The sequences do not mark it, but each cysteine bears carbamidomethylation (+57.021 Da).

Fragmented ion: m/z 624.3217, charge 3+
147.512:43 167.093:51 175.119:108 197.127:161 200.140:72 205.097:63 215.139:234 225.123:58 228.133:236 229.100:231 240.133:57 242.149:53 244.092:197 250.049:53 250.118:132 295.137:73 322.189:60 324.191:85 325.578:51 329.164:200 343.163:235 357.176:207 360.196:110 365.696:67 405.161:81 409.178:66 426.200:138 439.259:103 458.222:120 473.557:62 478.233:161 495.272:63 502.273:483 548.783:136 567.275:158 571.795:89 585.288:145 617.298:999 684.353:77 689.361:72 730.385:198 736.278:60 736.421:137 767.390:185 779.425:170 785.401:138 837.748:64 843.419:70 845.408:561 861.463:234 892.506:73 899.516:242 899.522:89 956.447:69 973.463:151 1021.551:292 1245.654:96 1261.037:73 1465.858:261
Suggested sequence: EIVQDVTLQDLDAANAR
Estimated probability: 99%
Calculated monoisotopic mass: 1869.9432 Da
Mass error: +0.0 ppm
Neutral mass: 1869.943 Da
Fragment assignments:
m/z 175.119: y1
m/z 200.140: int. VQ-CO
m/z 215.139: a2
m/z 225.123: b2-H2O
m/z 228.133: int. VQ
m/z 242.149: int. LQ
m/z 244.092: int. QD
m/z 324.191: b3-H2O
m/z 343.163: int. VQD
m/z 357.176: int. LQD
m/z 360.196: y3
m/z 365.696: y7++
m/z 458.222: int. TLQD
m/z 478.233: y9-H2O++
m/z 502.273: y5
m/z 567.275: b5-H2O
m/z 585.288: b5
m/z 617.298: y6
m/z 684.353: b6
m/z 730.385: y7
m/z 767.390: b7-H2O
m/z 785.401: b7
m/z 845.408: y8
m/z 956.447: y9-NH3
m/z 973.463: y9

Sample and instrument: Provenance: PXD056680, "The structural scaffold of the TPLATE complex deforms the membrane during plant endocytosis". The sample was sourced from Arabidopsis thaliana. The study determines the structure and flexibility of the plant TPLATE endocytic complex by integrative structural approaches including crosslinking mass spectrometry. Proteolysis: trypsin. The data were collected using HCD fragmentation.